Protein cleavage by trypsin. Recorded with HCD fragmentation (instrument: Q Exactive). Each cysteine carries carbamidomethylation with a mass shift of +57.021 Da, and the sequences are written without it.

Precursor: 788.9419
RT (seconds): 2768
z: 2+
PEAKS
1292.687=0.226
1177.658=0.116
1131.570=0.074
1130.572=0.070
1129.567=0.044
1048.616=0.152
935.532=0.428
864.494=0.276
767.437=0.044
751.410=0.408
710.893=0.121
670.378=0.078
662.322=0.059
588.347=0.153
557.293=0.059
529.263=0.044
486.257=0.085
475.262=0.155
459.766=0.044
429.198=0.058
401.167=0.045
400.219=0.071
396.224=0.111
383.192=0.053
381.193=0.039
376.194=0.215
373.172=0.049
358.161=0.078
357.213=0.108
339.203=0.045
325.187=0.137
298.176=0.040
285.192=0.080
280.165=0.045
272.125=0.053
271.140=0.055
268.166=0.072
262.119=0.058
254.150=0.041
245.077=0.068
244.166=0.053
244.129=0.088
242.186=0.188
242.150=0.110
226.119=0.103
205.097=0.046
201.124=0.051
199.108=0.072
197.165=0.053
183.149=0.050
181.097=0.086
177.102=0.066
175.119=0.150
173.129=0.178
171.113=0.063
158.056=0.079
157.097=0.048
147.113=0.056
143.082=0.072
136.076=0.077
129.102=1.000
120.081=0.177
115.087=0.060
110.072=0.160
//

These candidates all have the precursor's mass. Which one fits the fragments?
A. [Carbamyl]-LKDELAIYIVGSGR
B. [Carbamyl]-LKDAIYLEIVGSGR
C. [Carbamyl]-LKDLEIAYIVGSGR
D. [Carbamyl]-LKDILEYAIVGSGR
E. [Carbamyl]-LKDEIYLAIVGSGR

Answer: A ([Carbamyl]-LKDELAIYIVGSGR). Matched fragment ions of the b and y series: 15 for A, 10 for B, 12 for C, 10 for D and 13 for E.

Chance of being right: 0.90
Peak identities: 129.102: a1, 136.076: immonium Y, 157.097: b1, 175.119: y1, 244.129: int KD, 245.077: int DE, 268.166: b2-NH3, 285.192: b2, 357.213: int IVGS, 358.161: int DEL, 373.172: int KDE, 376.194: y4, 383.192: b3-NH3, 400.219: b3, 429.198: int DELA, 475.262: y5, 486.257: int KDEL, 529.263: b4, 588.347: y6, 710.893: y13++, 751.410: y7, 864.494: y8, 935.532: y9, 1048.616: y10, 1177.658: y11, 1292.687: y12